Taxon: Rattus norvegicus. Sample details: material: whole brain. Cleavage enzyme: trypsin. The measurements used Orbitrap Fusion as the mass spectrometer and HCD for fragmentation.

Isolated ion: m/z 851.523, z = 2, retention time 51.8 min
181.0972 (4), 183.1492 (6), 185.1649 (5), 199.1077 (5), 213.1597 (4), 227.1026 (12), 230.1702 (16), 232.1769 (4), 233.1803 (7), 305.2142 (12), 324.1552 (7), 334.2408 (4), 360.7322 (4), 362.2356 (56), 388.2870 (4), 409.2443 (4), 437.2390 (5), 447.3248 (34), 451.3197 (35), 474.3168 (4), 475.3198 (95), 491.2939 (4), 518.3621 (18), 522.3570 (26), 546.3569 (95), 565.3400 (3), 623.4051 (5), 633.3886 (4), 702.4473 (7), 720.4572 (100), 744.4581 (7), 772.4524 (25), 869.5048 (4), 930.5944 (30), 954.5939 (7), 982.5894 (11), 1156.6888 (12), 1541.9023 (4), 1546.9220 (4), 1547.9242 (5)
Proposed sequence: [TMTpro]-GLAPEPLPTAK[TMTpro]
ID confidence: 0.99
Modified residues: a TMTpro tag on the N-terminus and a TMTpro tag on K11; Theoretical neutral mass: 1701.0322 Da; Intensity explained: 89%; Precursor neutral mass: 1701.031 Da; Order not shown by the fragments: P4-E5
Assigned peaks:
181.0972: PT-H2O internal
199.1077: PT internal
227.1026: PE internal
305.2142: whole tag
324.1552: PEP internal
334.2408: a1
362.2356: b1
409.2443: PLPT internal
437.2390: PEPL internal
447.3248: a2
451.3197: y1
475.3198: b2
518.3621: a3
522.3570: y2
546.3569: b3
623.4051: y3
702.4473: y4-H2O
720.4572: y4
744.4581: a5
772.4524: b5
869.5048: b6
930.5944: y6
954.5939: a7
982.5894: b7
1156.6888: y8